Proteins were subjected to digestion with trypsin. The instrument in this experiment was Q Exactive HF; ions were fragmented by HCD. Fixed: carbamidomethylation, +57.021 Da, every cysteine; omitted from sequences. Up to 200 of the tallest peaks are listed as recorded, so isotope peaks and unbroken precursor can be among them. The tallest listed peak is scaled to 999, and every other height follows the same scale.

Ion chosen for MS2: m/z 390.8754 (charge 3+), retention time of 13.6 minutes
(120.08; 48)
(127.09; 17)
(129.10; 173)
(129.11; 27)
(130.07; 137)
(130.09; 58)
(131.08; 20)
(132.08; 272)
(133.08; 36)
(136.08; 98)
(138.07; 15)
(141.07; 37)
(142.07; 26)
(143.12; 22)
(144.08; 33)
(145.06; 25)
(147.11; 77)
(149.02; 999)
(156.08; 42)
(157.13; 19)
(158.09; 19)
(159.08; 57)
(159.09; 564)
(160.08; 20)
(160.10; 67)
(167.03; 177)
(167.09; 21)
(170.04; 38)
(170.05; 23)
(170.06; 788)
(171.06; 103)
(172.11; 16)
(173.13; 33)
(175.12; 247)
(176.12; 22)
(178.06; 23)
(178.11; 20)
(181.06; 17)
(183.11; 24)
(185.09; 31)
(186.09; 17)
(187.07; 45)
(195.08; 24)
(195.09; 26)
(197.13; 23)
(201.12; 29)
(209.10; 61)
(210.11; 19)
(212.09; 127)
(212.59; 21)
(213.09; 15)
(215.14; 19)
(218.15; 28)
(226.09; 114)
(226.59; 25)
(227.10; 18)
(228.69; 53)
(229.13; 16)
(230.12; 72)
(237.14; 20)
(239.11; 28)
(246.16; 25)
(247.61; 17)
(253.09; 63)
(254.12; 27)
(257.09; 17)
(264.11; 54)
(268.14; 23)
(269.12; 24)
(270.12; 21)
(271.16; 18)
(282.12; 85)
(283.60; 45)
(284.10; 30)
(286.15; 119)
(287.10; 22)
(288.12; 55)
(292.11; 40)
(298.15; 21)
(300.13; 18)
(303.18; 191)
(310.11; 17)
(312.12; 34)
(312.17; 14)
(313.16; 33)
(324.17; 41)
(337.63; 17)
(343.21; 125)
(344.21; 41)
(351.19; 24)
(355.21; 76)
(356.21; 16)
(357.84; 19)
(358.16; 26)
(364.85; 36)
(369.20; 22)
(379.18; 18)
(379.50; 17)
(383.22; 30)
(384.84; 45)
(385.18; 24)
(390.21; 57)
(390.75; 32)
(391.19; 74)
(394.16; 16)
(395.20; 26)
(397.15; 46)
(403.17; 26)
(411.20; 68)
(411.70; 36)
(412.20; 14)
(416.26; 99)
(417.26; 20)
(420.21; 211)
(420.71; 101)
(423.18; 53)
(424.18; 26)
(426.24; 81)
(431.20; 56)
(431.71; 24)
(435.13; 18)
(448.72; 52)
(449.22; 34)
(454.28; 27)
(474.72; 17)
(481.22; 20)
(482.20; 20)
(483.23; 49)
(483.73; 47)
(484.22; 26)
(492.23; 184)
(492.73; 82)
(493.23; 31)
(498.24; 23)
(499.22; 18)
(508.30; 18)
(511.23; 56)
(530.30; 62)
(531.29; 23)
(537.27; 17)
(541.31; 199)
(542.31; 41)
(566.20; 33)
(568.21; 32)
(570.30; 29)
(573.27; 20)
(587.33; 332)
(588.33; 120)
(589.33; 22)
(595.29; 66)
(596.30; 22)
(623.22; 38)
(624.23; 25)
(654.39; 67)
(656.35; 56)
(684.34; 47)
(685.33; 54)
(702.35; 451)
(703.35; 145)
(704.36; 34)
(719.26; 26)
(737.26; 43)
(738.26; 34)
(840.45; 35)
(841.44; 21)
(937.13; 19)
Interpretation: TQTGEISVHAK [high]
Mods: none | Molecular formula: C49H83N15O18 | Precursor mass error: +0.3 ppm | Matched intensity: 9% | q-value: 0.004 | Measured neutral mass: 1169.604 Da | Order not shown by the fragments: T1-Q2, G4-E5
Fragment matches:
  129.10 y1-H2O
  130.09 y1-NH3
  147.11 y1
  178.11 y3++
  201.12 y2-NH3
  213.09 b2-NH3
  218.15 y2
  230.12 b2
  271.16 y5++
  355.21 y3
  356.21 y3 isotope
  383.22 y7-H2O++
  454.28 y4
  541.31 y5
  542.31 y5 isotope
  654.39 y6
  840.45 y8